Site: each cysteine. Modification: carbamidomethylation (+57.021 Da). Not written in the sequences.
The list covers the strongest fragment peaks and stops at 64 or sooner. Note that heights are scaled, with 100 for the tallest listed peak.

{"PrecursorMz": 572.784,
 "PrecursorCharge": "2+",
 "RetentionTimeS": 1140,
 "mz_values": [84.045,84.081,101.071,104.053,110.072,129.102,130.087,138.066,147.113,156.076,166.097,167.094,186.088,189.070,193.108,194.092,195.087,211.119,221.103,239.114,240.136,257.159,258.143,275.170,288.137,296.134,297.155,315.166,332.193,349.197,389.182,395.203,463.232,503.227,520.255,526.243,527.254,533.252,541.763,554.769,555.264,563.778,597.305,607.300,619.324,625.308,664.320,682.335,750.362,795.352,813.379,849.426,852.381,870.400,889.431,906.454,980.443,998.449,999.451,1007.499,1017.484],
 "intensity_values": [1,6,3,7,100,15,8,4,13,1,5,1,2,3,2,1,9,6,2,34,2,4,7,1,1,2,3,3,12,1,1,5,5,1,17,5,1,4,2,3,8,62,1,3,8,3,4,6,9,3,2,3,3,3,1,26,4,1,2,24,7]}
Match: HTGVMVGMGQK (confidence 99%)
Theoretical neutral mass: 1143.5529 Da; Intensity explained: 89%; Bond coverage: 10 of 10; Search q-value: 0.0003; Order taken from the database: none
Assignments: 147.11 y(1) | 275.17 y(2) | 332.19 y(3) | 463.23 y(4) | 520.26 y(5) | 619.32 y(6) | 750.36 y(7) | 849.43 y(8) | 906.45 y(9) | 1007.50 y(10) | 239.11 b(2) | 296.13 b(3) | 395.20 b(4) | 526.24 b(5) | 625.31 b(6) | 682.34 b(7) | 813.38 b(8) | 870.40 b(9) | 998.45 b(10) | 129.10 y(1)-H2O | 130.09 y(1)-NH3 | 257.16 y(2)-H2O | 258.14 y(2)-NH3 | 315.17 y(3)-NH3 | 503.23 y(5)-NH3 | 889.43 y(9)-NH3 | 221.10 b(2)-H2O | 607.30 b(6)-H2O | 664.32 b(7)-H2O | 795.35 b(8)-H2O | 852.38 b(9)-H2O | 980.44 b(10)-H2O | 211.12 a(2) | 563.78 precursor-H2O^2 | 186.09 internal GQ | 189.07 internal GM | 288.14 internal GVM | 389.18 internal TGVM | 84.05 imm. Q-NH3 | 84.08 imm. K-NH3 | 101.07 imm. Q | 104.05 imm. M | 110.07 imm. H | 999.45 b(10)+i

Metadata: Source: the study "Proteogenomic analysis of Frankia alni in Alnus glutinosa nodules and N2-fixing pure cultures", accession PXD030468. The digestion used trypsin. The data come from Q Exactive HF.